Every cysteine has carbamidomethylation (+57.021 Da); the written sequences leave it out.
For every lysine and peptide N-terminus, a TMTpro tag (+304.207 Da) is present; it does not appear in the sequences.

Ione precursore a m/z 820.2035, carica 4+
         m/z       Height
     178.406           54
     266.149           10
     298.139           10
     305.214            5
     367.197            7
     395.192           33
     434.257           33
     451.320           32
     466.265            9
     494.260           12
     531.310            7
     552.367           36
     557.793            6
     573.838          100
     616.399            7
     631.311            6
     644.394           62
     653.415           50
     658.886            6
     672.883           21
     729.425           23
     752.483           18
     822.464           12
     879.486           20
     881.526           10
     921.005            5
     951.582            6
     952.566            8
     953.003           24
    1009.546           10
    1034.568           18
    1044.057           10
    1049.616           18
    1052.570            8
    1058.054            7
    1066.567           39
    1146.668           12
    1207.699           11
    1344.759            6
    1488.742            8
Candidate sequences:
1. EPLPPIQQHIWNM[+15.9949]LNPPAEVTTK 99%
Modified residues: oxidation on M13
Calculated monoisotopic mass: 3276.7826 Da
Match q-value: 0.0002
Source protein: X-ray repair cross-complementing protein 5 (XRCC5, P13010)
Position in protein: 503-525
Organism: Homo sapiens
Stretches of unproven order: P4-I6
Annotated peaks: 266.149 (internal-PPA), 298.139 (internal-PAE), 305.214 (cleaved tag), 395.192 (internal-PPAE), 434.257 (b1), 451.320 (y1), 494.260 (internal-PPAEV), 531.310 (b2), 552.367 (y2), 573.838 (y8++), 616.399 (a3), 644.394 (b3), 653.415 (y3), 672.883 (b9++), 729.425 (b10++), 752.483 (y4), 822.464 (b11++), 879.486 (b12++), 881.526 (y5), 951.582 (b6), 952.566 (y6), 953.003 (b13++), 1009.546 (b14++), 1049.616 (y7), 1058.054 (b15-NH3++), 1066.567 (b15++), 1146.668 (y8), 1207.699 (b8), 1344.759 (b9)

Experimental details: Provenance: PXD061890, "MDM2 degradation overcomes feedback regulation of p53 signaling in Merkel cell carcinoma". Sample species: Homo sapiens. Enzymatic digestion was performed using trypsin. The instrument was Orbitrap Fusion Lumos, and the fragmentation method was HCD.